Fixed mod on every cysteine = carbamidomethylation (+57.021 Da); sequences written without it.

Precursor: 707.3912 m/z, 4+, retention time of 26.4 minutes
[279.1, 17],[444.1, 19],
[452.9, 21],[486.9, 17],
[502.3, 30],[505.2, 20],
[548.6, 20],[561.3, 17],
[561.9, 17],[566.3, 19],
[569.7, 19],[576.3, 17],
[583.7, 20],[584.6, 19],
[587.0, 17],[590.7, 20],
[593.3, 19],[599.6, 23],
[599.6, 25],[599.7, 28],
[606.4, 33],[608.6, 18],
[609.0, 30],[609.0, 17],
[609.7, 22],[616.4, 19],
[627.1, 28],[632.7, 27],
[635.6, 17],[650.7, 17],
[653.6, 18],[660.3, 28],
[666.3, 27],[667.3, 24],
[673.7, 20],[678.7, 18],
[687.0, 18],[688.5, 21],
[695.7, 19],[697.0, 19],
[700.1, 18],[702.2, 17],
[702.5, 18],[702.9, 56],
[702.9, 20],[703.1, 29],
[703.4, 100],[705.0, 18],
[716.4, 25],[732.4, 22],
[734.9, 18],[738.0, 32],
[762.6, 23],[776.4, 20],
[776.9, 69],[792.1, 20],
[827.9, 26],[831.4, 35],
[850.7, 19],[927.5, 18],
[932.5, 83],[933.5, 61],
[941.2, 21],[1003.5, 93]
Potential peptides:
1. GQRELIIGDRQTGKTAVATDTILNQK (prob. 99%)
PTMs: none; Formula: C119H208N38O41; Matched intensity: 34%; Bond coverage: 9 of 25; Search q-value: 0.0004; Stretches of unproven order: G1-G13, A16-V17, L23-K26
Annotated peaks: 502.3 -> y4, 716.4 -> y6, 831.4 -> y7, 932.5 -> y8, 1003.5 -> y9, 702.2 -> y13 2+, 776.9 -> b14 2+, 827.9 -> b15 2+, 609.0 -> b17 3+, 738.0 -> b21 3+, 566.3 -> b5-H2O, 702.9 -> parent-H2O 4+, 933.5 -> y8 isotope

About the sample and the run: Organism(s): Euglena gracilis. The sample: strain: NIES-48; material: cells; treatment: aerobic; medium: nitrogen-free modified Cramer-Myers medium pH 3.5; extract: K-epsilon-GG ubiquitin remnant peptide enrichment; method: timsTOF HT, 60 min gradient, DDA. Digestion: trypsin. Fragment m/z values are accurate only to about 0.5.